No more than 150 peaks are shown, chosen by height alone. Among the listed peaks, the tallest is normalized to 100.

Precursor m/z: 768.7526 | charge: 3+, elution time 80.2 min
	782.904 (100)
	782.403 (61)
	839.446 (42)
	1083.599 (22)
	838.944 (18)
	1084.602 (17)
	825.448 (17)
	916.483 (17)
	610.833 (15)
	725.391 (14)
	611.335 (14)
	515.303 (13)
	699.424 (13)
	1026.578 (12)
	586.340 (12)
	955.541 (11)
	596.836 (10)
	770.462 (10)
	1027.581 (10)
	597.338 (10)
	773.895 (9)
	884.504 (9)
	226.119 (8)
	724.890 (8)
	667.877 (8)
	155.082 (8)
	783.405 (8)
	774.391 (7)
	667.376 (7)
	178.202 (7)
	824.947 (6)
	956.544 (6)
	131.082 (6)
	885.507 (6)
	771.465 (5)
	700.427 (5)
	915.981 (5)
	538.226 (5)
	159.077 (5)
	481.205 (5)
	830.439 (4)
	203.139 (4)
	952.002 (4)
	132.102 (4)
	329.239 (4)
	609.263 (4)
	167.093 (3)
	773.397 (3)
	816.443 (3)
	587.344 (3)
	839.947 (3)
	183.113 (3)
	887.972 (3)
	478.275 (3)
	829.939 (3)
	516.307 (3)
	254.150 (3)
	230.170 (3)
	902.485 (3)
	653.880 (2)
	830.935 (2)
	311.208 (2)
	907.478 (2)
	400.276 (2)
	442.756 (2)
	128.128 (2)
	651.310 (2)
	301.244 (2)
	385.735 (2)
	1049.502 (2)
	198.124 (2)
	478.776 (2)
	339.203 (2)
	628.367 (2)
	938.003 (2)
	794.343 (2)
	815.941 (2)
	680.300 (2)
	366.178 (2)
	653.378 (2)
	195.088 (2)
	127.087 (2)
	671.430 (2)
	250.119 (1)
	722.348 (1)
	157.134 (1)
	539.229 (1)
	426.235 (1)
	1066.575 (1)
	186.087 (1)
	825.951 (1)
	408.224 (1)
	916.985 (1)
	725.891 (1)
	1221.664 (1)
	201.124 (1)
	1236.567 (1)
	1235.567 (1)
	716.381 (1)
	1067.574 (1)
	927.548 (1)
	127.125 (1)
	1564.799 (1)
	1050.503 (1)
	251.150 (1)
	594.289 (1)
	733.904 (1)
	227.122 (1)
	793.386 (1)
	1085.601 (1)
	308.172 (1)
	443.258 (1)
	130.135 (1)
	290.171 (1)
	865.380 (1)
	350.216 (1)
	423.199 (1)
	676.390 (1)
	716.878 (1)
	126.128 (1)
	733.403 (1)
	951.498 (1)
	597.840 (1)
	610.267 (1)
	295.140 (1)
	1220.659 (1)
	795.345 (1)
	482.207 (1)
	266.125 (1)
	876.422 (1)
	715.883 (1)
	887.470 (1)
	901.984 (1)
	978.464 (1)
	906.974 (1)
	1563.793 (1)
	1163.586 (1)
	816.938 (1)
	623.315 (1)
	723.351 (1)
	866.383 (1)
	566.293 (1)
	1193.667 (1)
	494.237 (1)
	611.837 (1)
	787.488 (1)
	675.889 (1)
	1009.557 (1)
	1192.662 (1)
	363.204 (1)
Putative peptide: (+229.16)-VADALANAAGHLDDLPGALSAL (confidence 99%)
Elemental formula: C98[13C]4H167N26[15N]O33
Monoisotopic mass: 2303.2324 Da
Precursor error: +1.5 ppm
Intensity explained: 73%
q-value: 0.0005
Specificity: one end was not made by the enzyme
Residues whose order the peaks leave open: none
Interpreted peaks: [(126.128, "reporter ion"), (127.087, "internal PG-CO"), (127.125, "reporter ion"), (128.128, "reporter ion"), (130.135, "reporter ion"), (131.082, "internal SA-CO"), (132.102, "y1"), (155.082, "internal PG"), (159.077, "internal SA"), (167.093, "internal GH-CO"), (183.113, "internal LS-H2O"), (186.087, "internal AN"), (195.088, "internal GH"), (201.124, "internal LS"), (203.139, "y2"), (226.119, "internal PGA"), (227.122, "internal PGA 13C"), (230.170, "whole tag"), (251.150, "internal HL"), (266.125, "internal AGH"), (290.171, "y3"), (301.244, "a1"), (308.172, "internal GHL"), (329.239, "b1"), (339.203, "internal LPGA"), (366.178, "internal HLD"), (400.276, "b2"), (423.199, "internal GHLD"), (426.235, "internal PGALS"), (481.205, "internal HLDD"), (482.207, "internal HLDD 13C"), (515.303, "b3"), (516.307, "b3 13C"), (586.340, "b4"), (587.344, "b4 13C"), (610.833, "b11++"), (611.335, "b11++ 13C"), (611.837, "b11++ 13C2"), (628.367, "y7"), (667.376, "b12++"), (667.877, "b12++ 13C"), (671.430, "a5"), (699.424, "b5"), (700.427, "b5 13C"), (715.883, "b13-H2O++"), (716.381, "b13-NH3++"), (716.878, "b13-NH3++ 13C"), (724.890, "b13++"), (725.391, "b13++ 13C"), (725.891, "b13++ 13C2"), (770.462, "b6"), (771.465, "b6 13C"), (773.397, "b14-H2O++"), (773.895, "b14-NH3++"), (774.391, "b14-NH3++ 13C"), (782.403, "b14++"), (782.904, "b14++ 13C"), (783.405, "b14++ 13C2"), (829.939, "b15-H2O++"), (830.439, "b15-NH3++"), (830.935, "b15-NH3++ 13C"), (838.944, "b15++"), (884.504, "b7"), (885.507, "b7 13C"), (887.470, "b16++"), (906.974, "b17-H2O++"), (915.981, "b17++"), (927.548, "a8"), (951.498, "b18++"), (955.541, "b8"), (956.544, "b8 13C"), (1009.557, "b9-NH3"), (1026.578, "b9"), (1027.581, "b9 13C"), (1066.575, "b10-NH3"), (1067.574, "b10-NH3 13C"), (1083.599, "b10"), (1084.602, "b10 13C"), (1085.601, "b10 13C2"), (1192.662, "a11"), (1193.667, "a11 13C"), (1220.659, "b11"), (1221.664, "b11 13C"), (1563.793, "b14"), (1564.799, "b14 13C")]

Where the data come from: Source organism: Mus musculus. Recorded for this sample: run type: fraction series; material: liver; genotype: Hlcs floxed; time: 24 h fasted; tmt mix: eGFP-injected control and iCre-injected Hlcs liver knockout; fraction: 6. Protein cleavage by trypsin. Data were collected with HCD fragmentation on Orbitrap Fusion Lumos.